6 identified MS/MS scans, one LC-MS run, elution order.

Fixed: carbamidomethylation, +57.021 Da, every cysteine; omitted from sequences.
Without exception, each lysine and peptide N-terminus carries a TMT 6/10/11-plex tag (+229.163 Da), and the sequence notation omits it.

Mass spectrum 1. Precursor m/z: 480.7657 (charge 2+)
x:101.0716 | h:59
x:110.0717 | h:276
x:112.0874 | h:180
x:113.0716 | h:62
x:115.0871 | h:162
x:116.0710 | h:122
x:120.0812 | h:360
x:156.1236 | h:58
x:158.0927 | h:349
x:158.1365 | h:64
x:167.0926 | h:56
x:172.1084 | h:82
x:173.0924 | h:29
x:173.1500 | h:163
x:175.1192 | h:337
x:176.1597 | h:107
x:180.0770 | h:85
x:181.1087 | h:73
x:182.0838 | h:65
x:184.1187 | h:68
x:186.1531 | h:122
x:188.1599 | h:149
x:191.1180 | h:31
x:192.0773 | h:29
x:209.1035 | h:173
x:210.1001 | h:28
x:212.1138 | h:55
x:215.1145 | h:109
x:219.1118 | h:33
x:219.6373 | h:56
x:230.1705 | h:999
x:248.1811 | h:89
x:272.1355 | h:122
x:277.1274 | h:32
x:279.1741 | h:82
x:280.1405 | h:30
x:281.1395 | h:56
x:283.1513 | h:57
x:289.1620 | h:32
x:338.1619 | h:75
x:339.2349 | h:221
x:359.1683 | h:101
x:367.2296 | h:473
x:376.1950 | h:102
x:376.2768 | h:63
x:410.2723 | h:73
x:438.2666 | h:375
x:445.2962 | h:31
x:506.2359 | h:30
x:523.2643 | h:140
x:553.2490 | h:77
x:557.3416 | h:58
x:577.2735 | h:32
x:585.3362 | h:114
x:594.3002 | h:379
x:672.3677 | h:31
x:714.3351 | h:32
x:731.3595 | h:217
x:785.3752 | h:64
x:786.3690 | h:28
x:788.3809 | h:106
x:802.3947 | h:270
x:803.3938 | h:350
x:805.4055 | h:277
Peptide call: HAFSGGR, 0.99
Formula: C39[13C]4H66N13[15N]O11
Explained intensity: 57%
Source protein: Tryptophan--tRNA ligase, cytoplasmic (Wars1, P32921)
Protein's organism: Mus musculus
Annotation:
y1 175.1192
y3 289.1620
y4 376.1950
y5 523.2643
y6 594.3002
b1 367.2296
b2 438.2666
b3 585.3362
b4 672.3677
y1-NH3 158.0927
y2-NH3 215.1145
y3-NH3 272.1355
y4-NH3 359.1683
y5-NH3 506.2359
y6-NH3 577.2735
a1 339.2349
a2 410.2723
a3 557.3416
int. AF-CO 191.1180
int. AF 219.1118
imm. H 110.0717
imm. R-NH3 112.0874
imm. F 120.0812
cleaved tag 230.1705

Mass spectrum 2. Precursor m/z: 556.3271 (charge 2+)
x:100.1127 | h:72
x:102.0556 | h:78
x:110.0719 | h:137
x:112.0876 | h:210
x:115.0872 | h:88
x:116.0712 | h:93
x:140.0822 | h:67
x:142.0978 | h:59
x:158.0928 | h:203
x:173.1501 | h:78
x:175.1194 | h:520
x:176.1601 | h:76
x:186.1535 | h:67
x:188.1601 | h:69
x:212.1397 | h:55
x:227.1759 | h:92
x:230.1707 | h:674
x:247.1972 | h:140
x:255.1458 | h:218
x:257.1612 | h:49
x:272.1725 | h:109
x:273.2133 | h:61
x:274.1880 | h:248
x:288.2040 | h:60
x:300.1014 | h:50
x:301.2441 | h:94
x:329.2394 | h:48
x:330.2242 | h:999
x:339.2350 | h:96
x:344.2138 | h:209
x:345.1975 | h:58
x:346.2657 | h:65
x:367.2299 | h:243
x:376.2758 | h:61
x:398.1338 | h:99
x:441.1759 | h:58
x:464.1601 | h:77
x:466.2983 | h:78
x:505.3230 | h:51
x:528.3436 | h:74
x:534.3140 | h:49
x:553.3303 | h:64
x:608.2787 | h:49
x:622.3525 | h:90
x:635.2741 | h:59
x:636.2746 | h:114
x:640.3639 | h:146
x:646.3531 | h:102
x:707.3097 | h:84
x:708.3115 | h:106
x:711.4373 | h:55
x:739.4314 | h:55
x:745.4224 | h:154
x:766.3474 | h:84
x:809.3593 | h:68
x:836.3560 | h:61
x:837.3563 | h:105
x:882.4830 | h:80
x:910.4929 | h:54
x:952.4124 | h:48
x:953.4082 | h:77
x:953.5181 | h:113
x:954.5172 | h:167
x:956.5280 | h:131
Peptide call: HVSSVTPR, 0.99
Formula: C45[13C]4H83N14[15N]O14
Explained intensity: 39%
Source protein: Microtubule-associated protein tau (Mapt, P10637)
Protein's organism: Mus musculus
Annotation:
y1 175.1194
y2 272.1725
y6 646.3531
y7 745.4224
b1 367.2299
b2 466.2983
b3 553.3303
b4 640.3639
b5 739.4314
y1-NH3 158.0928
y2-NH3 255.1458
b4-H2O 622.3525
a1 339.2350
a5 711.4373
imm. H 110.0719
imm. R-NH3 112.0876
cleaved tag 230.1707

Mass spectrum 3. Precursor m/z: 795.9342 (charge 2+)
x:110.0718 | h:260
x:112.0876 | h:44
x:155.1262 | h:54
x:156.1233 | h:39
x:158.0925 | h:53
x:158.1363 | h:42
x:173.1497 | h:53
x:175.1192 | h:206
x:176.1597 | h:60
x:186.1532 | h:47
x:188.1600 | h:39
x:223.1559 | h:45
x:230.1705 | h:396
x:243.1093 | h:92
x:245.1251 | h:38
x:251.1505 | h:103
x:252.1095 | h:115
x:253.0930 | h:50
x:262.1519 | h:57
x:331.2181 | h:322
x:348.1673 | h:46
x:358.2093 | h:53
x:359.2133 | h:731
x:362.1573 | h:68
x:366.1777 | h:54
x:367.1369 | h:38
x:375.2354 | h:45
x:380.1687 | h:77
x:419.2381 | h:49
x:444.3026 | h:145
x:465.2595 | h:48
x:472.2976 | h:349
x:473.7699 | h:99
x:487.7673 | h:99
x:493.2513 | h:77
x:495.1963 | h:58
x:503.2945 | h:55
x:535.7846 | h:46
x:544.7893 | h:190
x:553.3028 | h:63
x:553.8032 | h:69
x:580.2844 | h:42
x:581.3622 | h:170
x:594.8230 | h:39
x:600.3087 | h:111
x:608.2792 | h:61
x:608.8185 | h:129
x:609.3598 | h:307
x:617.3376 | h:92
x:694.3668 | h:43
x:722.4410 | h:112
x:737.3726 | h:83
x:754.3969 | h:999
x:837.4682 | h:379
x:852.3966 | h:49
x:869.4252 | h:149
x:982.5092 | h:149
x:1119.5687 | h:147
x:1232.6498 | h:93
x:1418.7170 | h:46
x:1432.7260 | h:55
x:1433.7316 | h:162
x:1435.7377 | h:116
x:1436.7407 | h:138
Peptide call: ELHLDHNQISR, 0.99
Formula: C65[13C]4H112N21[15N]O21
Explained intensity: 83%
Source protein: Fibromodulin (Fmod, P50608)
Protein's organism: Mus musculus
Annotation:
y1 175.1192
y2 262.1519
y3 375.2354
y4 503.2945
y5 617.3376
y6 754.3969
y7 869.4252
y8 982.5092
y9 1119.5687
y10 1232.6498
b1 359.2133
b2 472.2976
b3 609.3598
b4 722.4410
b5 837.4682
b5++ 419.2381
b6++ 487.7673
b7++ 544.7893
b8++ 608.8185
y1-NH3 158.0925
y2-NH3 245.1251
y3-NH3 358.2093
y5-NH3 600.3087
y6-NH3 737.3726
y7-NH3 852.3966
b7-H2O++ 535.7846
a1 331.2181
a2 444.3026
a3 581.3622
int. LH-CO 223.1559
int. NQ 243.1093
int. LH 251.1505
int. HN 252.1095
int. DH 253.0930
int. HLD 366.1777
int. DHN 367.1369
int. HNQ 380.1687
int. HNQI 493.2513
int. DHNQ 495.1963
imm. H 110.0718
imm. R-NH3 112.0876
cleaved tag 230.1705

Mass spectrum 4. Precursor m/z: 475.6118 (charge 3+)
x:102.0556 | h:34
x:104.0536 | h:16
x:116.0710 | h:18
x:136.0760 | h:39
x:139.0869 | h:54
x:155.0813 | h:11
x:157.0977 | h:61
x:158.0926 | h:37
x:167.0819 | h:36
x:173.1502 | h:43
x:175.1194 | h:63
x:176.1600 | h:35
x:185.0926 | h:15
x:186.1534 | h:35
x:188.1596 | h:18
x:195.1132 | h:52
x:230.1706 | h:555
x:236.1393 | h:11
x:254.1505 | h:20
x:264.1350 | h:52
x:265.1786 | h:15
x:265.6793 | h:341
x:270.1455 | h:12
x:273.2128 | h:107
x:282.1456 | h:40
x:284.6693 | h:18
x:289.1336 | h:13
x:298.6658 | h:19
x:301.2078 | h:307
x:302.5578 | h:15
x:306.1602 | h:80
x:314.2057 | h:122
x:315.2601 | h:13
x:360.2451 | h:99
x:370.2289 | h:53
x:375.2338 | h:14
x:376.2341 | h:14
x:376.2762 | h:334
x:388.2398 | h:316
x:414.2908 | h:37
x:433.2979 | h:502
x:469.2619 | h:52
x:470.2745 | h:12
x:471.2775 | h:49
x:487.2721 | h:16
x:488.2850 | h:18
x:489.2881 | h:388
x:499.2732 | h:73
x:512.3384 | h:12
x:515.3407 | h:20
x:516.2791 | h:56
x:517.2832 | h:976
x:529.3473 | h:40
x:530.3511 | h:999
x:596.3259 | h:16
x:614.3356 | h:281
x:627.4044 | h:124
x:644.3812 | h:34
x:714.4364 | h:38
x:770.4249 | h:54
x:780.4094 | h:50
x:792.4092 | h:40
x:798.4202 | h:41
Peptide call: ASEPPSPPGK, 0.99
Formula: C58[13C]8H107N13[15N]2O19
Explained intensity: 86%
Source protein: Titin (Ttn, A2ASS6)
Protein's organism: Mus musculus
Annotation:
y1 376.2762
y2 433.2979
y3 530.3511
y3++ 265.6793
y4 627.4044
y4++ 314.2057
y5 714.4364
b1 301.2078
b2 388.2398
b3 517.2832
b4 614.3356
b6 798.4202
y3-H2O 512.3384
b2-H2O 370.2289
b3-H2O 499.2732
b4-H2O 596.3259
b6-H2O 780.4094
a1 273.2128
a2 360.2451
a3 489.2881
a6 770.4249
int. PG 155.0813
int. PS-CO 157.0977
int. PS-H2O 167.0819
int. PS 185.0926
int. PP 195.1132
int. PPS-H2O 264.1350
int. PPS 282.1456
imm. E 102.0556
cleaved tag 230.1706

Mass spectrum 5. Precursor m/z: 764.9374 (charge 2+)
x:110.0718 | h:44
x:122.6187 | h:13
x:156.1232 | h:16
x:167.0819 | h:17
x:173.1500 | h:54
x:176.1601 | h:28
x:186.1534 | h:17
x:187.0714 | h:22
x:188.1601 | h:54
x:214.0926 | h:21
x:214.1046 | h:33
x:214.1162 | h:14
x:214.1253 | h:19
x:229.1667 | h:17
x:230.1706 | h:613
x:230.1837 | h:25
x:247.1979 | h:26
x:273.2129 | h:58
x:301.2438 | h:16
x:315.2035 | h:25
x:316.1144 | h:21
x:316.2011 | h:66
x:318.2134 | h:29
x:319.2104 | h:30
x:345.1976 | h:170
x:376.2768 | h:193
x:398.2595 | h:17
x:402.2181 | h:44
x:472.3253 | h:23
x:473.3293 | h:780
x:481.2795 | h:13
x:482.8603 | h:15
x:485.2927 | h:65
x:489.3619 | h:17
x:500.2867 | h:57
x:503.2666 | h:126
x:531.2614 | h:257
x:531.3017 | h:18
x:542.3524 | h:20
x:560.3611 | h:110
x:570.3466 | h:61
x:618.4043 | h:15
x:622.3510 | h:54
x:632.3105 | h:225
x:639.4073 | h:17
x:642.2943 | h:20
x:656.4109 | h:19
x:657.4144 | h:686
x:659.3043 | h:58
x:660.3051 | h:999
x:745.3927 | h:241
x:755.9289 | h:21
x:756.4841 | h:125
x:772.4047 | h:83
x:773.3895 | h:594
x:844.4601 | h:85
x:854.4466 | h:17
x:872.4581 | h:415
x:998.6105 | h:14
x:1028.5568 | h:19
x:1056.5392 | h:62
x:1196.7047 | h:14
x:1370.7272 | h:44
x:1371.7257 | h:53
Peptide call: DGEEIVPSPK, 0.99
Formula: C62[13C]8H115N13[15N]2O22
Explained intensity: 82%
Source protein: Titin (Ttn, A2ASS6)
Protein's organism: Mus musculus
Annotation:
y1 376.2768
y2 473.3293
y3 560.3611
y4 657.4144
y5 756.4841
y7 998.6105
b1 345.1976
b2 402.2181
b3 531.2614
b4 660.3051
b5 773.3895
b6 872.4581
b8 1056.5392
y3-H2O 542.3524
y4-H2O 639.4073
b4-H2O 642.2943
b6-H2O 854.4466
a3 503.2666
a4 632.3105
a5 745.3927
a6 844.4601
parent-H2O++ 755.9289
int. GE 187.0714
int. GEE 316.1144
cleaved tag 230.1706

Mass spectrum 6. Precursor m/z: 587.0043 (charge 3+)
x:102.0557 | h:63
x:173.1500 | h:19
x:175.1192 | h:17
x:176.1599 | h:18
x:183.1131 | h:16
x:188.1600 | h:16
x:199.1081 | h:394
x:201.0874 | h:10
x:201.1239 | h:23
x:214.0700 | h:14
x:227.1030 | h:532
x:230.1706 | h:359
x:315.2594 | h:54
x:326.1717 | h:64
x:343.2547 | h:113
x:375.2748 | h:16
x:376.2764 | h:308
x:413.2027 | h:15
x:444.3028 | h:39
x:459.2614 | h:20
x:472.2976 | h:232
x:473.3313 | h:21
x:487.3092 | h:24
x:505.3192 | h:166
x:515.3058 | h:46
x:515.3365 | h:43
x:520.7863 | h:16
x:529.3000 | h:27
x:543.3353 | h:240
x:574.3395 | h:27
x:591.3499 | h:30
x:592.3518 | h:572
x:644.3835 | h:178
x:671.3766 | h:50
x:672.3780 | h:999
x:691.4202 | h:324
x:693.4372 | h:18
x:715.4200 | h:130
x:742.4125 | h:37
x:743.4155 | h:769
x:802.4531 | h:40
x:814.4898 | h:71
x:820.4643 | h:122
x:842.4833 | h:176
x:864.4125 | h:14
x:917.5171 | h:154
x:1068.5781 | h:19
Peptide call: LEAEAVPEVSEK, 0.99
Formula: C72[13C]8H133N15[15N]2O26
Explained intensity: 94%
Source protein: Glutaredoxin-3 (Glrx3, Q9CQM9)
Protein's organism: Mus musculus
Annotation:
y1 376.2764
y2 505.3192
y3 592.3518
y4 691.4202
y5 820.4643
y6 917.5171
y6++ 459.2614
b1 343.2547
b2 472.2976
b3 543.3353
b4 672.3780
b5 743.4155
b6 842.4833
b8 1068.5781
y2-H2O 487.3092
y3-H2O 574.3395
y5-H2O 802.4531
a1 315.2594
a2 444.3028
a3 515.3365
a4 644.3835
a5 715.4200
a6 814.4898
int. PE-CO 199.1081
int. EA 201.0874
int. PE 227.1030
int. VPE 326.1717
int. PEVS 413.2027
imm. E 102.0557
cleaved tag 230.1706

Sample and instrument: The biological source of the sample is Mus musculus. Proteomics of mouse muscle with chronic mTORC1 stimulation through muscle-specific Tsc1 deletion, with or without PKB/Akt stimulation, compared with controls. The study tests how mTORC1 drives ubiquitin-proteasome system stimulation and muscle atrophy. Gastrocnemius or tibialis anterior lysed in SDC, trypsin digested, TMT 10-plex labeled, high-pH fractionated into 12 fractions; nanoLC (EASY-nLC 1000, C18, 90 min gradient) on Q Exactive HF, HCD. Protease for the digest: trypsin. Instrument | Q Exactive HF.